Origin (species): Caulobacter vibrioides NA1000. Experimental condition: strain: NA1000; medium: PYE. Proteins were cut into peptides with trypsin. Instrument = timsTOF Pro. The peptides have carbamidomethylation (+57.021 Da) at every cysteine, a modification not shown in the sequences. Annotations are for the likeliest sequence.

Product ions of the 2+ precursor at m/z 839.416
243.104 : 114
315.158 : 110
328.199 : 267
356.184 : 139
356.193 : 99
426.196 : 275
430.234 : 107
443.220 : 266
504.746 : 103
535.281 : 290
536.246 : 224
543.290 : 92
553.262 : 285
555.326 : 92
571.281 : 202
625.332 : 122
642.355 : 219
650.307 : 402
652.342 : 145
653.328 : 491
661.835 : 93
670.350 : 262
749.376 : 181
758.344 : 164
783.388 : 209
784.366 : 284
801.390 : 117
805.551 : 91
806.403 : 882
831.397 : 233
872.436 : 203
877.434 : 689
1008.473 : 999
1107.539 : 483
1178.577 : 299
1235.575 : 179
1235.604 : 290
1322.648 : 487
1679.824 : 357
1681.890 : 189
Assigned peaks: 1008.473 y10; 806.403 y8; 877.434 y9; 653.328 b8-NH3; 1322.648 y14; 1107.539 y11; 650.307 y6; 1178.577 y12; 535.281 y5; 1235.604 y13; 784.366 b9-NH3; 426.196 b5-NH3; 328.199 a4; 443.220 b5; 670.350 b8; 642.355 a8; 783.388 b9-H2O; 872.436 b10; 571.281 b7; 749.376 y7; 652.342 b8-H2O; 801.390 b9; 243.104 b3; 504.746 y10++; 356.193 b4; 543.290 a7
Putative peptide: GANLSGAVMAGVDTSTAR (almost certain)
Mods: none
Elemental formula: C67H116N22O26S
Explained intensity: 78%
Bonds covered: 11 of 17
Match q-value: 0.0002
Species: Caulobacter vibrioides
Specificity: one end was not made by the enzyme
Stretches of unproven order: G1-N3, T14-R18